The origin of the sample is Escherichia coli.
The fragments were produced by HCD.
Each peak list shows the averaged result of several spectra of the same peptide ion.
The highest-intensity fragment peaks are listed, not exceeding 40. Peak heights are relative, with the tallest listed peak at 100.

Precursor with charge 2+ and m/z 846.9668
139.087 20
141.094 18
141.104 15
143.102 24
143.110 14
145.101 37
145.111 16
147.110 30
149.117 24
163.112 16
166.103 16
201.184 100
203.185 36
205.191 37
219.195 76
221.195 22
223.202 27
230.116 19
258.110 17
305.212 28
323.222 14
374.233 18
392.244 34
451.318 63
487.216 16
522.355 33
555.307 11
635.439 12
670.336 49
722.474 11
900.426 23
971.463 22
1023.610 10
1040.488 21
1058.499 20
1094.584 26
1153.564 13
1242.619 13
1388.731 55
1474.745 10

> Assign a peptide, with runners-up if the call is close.
(+304.21)-SYDTEASIAK(+304.21)
ID confidence: 99%

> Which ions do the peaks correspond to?
cleaved tag (305.212); b1 (392.244); y1 (451.318); y2 (522.355); b2 (555.307); y3 (635.439); b3 (670.336); y4 (722.474); b5 (900.426); b6 (971.463); y7 (1023.610); b7-H2O (1040.488); b7 (1058.499); b8-H2O (1153.564); b9 (1242.619)